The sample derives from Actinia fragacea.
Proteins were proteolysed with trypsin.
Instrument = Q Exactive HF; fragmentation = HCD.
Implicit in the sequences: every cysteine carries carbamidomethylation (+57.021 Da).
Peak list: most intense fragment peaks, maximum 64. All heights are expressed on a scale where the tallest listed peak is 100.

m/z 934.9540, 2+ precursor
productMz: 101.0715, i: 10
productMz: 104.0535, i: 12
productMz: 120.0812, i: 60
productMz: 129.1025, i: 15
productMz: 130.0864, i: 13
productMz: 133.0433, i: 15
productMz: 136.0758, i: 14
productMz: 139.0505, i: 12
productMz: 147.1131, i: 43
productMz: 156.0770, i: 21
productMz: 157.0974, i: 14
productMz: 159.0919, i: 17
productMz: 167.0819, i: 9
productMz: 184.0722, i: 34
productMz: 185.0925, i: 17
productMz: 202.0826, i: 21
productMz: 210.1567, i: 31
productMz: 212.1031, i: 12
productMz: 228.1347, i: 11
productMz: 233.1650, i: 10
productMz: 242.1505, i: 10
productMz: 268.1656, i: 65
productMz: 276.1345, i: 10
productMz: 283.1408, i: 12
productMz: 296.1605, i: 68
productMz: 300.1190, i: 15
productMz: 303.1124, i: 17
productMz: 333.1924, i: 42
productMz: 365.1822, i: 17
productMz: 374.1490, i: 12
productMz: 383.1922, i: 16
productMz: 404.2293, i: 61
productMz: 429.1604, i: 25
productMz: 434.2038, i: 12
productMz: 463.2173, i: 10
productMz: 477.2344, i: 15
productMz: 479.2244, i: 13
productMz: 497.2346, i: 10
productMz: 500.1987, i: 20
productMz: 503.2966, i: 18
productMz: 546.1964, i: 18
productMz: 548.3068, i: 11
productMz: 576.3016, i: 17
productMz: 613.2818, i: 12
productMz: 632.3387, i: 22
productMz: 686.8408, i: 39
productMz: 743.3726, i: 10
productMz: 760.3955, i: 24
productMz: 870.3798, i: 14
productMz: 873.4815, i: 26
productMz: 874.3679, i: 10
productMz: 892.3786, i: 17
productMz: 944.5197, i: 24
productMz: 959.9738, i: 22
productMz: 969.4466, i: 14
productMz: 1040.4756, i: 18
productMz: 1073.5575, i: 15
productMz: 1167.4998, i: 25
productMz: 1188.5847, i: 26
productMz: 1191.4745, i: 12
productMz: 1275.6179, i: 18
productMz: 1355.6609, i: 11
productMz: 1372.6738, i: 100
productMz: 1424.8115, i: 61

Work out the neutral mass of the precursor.
M = (m/z − 1.00728) × 2 = 1867.893 Da.

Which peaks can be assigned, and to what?
147.1131: y1 +K; 333.1924: y2 +W; 404.2293: y3 +A; 503.2966: y4 +V; 632.3387: y5 +E; 760.3955: y6 +Q; 873.4815: y7 +L; 944.5197: y8 +A; 1073.5575: y9 +E; 1188.5847: y10 +D; 1275.6179: y11 +S; 1372.6738: y12 +P; 686.8408: y12++; 296.1605: b3 +[Gln->pyro-Glu]-QAI; 383.1922: b4 +S; 497.2346: b5 +N; 129.1025: y1-H2O; 130.0864: y1-NH3; 743.3726: y6-NH3; 365.1822: b4-H2O; 479.2244: b5-H2O; 268.1656: a3; 157.0974: int PS-CO; 167.0819: int PS-H2O; 184.0722: int SN-H2O; 185.0925: int PS; 202.0826: int SN; 212.1031: int NP; 242.1505: int LQ; 300.1190: int PSD; 429.1604: int PSDE; 500.1987: int PSDEA; 613.2818: int PSDEAL; 101.0715: immonium Q; 159.0919: immonium W

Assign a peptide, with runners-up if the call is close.
[Gln->pyro-Glu]-QAISNPSDEALQEVAWK
Chance of being right: 0.99

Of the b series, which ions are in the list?
b3, b4 and b5.

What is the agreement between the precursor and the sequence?
Referenced to the computed m/z of 934.9549, the error is -0.9 ppm.